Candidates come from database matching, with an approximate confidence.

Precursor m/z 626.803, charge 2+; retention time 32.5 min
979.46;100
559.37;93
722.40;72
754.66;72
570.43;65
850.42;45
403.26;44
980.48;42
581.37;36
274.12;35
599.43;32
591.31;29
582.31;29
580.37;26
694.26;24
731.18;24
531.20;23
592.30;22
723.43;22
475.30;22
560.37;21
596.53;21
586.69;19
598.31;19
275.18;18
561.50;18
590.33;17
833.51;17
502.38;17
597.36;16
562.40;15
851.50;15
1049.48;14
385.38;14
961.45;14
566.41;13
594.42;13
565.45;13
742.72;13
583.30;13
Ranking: {"LC[Carbamidomethyl]EQYGVQAGK": 0.99}
Modifications: carbamidomethylation on C2
Formula: C53H85N15O18S
Intensity explained: 58%
Bond coverage: 9 of 10
Protein: Pyrroline-5-carboxylate reductase (TCDM_02525, V5BVR2)
Species: Trypanosoma cruzi
Peak labels:
979.46: y(9)
559.37: y(6)
722.40: y(7)
570.43: y(10)^2
850.42: y(8)
403.26: y(4)
980.48: y(9)+i
274.12: b(2)
694.26: b(5)
531.20: b(4)
723.43: y(7)+i
560.37: y(6)+i
275.18: y(3)
833.51: y(8)-NH3 or b(7)-NH3
502.38: y(5)
851.50: y(8)+i
1049.48: b(9)
961.45: b(8)-NH3 or y(9)-H2O

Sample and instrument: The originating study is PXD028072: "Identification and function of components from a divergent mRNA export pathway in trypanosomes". organism=Trypanosoma cruzi Dm28c. The sample: strain: Dm28c; treatment: pull-down bait TcSub2. The digest was prepared with trypsin. MS used: LTQ Orbitrap XL ETD. Fragments were measured at unit resolution, so match them within 0.5 m/z.